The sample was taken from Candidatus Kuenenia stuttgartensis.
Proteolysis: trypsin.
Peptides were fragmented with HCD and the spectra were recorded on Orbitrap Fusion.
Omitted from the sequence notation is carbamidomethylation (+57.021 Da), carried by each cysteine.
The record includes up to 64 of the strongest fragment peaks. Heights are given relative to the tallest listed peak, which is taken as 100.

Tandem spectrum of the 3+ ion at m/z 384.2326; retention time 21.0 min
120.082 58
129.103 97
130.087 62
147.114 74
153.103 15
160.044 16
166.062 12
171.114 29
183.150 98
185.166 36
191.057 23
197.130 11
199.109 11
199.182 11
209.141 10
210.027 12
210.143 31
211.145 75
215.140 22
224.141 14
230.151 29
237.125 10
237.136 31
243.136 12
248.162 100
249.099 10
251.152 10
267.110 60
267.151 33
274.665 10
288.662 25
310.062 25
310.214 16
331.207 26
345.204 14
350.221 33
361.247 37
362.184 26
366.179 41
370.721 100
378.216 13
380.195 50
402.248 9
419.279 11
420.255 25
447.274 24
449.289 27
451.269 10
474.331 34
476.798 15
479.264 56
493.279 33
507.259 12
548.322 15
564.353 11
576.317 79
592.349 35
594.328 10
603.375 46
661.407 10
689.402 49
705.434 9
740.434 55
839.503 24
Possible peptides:
* TPLVHEIITK [99%]
Formula: C53H91N13O15
Calculated monoisotopic mass: 1149.6758 Da
Error: +0.2 ppm
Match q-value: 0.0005
Ion assignments: 129.103 [y1-H2O] | 130.087 [y1-NH3] | 147.114 [y1] | 171.114 [a2] | 199.109 [b2] | 230.151 [y2-H2O] | 248.162 [y2] | 274.665 [b5^2+] | 310.214 [internal-PLV] | 350.221 [internal-LVH] | 361.247 [y3] | 362.184 [internal-HEI-H2O] | 366.179 [internal-VHE] | 370.721 [y6^2+] | 380.195 [internal-HEI] | 420.255 [y7^2+] | 447.274 [internal-PLVH] | 474.331 [y4] | 476.798 [y8^2+] | 479.264 [internal-LVHE] | 493.279 [internal-HEII] | 548.322 [b5] | 576.317 [internal-PLVHE] | 603.375 [y5] | 689.402 [internal-PLVHEI] | 740.434 [y6] | 839.503 [y7]